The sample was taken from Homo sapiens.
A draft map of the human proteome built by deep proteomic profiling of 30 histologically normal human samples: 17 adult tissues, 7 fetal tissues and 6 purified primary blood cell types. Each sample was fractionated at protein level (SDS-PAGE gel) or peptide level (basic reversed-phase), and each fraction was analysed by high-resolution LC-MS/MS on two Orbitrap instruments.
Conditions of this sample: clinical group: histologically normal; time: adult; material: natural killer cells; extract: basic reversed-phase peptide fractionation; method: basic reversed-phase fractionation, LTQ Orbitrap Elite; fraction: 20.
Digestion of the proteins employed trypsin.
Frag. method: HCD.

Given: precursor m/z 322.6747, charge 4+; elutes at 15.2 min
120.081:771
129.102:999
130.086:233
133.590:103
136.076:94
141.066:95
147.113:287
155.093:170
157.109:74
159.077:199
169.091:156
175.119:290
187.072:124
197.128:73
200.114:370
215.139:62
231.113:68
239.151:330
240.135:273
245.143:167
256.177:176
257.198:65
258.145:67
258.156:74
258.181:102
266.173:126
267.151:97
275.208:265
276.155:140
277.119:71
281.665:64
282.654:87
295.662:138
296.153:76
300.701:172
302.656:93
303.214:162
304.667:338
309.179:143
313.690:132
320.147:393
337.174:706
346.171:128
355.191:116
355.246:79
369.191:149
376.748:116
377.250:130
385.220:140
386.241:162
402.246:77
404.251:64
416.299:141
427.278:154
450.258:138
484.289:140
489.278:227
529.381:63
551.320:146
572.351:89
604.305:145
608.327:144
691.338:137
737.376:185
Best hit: [Carbamyl]-RHLTGEFEKK
Certainty: very strong
Elemental formula: C56H90N18O17
Monoisotopic mass: 1286.6731 Da
Bond coverage: 9 of 9
Protein: GTP-binding nuclear protein Ran (RAN, P62826)
Protein's organism: Homo sapiens
Measured neutral mass: 1286.670 Da
Stretches of unproven order: none
Ions assigned: 120.081 -> Imm-F, 129.102 -> y1-H2O, 130.086 -> y1-NH3, 141.066 -> internal TG-H2O, 147.113 -> y1, 159.077 -> internal TG, 169.091 -> b2++, 187.072 -> internal GE, 197.128 -> internal LT-H2O, 200.114 -> b1, 215.139 -> internal LT, 240.135 -> internal EK-H2O, 257.198 -> y2-H2O, 258.145 -> internal EK, 258.181 -> y2-NH3, 267.151 -> b4-H2O++, 275.208 -> y2, 276.155 -> b4++, 277.119 -> internal EF, 295.662 -> b5-H2O++, 296.153 -> b5-NH3++, 304.667 -> b5++, 309.179 -> a2, 320.147 -> b2-NH3, 337.174 -> b2, 369.191 -> b6++, 386.241 -> y3-H2O, 404.251 -> y3, 450.258 -> b3, 551.320 -> y4, 608.327 -> b5, 737.376 -> b6